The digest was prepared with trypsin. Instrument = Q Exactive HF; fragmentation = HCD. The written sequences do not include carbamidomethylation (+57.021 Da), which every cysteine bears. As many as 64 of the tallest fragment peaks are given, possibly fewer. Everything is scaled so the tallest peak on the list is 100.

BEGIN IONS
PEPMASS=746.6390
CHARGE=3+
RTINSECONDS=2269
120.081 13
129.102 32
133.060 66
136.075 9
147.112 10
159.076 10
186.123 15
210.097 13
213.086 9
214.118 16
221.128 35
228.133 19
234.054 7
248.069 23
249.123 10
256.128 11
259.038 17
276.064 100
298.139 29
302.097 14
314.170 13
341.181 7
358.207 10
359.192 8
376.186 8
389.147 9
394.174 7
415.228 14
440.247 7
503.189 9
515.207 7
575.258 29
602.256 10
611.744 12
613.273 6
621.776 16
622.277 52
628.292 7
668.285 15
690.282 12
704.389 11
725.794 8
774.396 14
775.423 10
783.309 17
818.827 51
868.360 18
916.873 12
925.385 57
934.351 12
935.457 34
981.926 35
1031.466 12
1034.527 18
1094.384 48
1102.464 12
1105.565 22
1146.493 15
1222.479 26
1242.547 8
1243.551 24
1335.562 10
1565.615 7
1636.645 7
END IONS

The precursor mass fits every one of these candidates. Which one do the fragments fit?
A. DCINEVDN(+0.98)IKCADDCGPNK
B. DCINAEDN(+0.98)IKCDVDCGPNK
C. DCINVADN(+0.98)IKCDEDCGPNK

C

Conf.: 99%
Matched peaks:
b2	276.064
y16^2+	925.385
y14^2+	818.827
y9	1094.384
y17^2+	981.926
y1-18	129.102
y5	575.258
y10	1222.479
a2	248.069
int(IN)	228.133
y15^2+	868.360
y13^2+	783.309
int(NV)	214.118
int(NV-28)	186.123
y11^2+	668.285
y4	415.228
int(ADN(+0.98))	302.097
y8	934.351
y16-17^2+	916.873
y6	690.282
y10^2+	611.744
y11	1335.562
y1	147.112
y3	358.207
b5	602.256
b3	389.147
b4	503.189
y12^2+	725.794
y3-17	341.181
y14	1636.645
y13	1565.615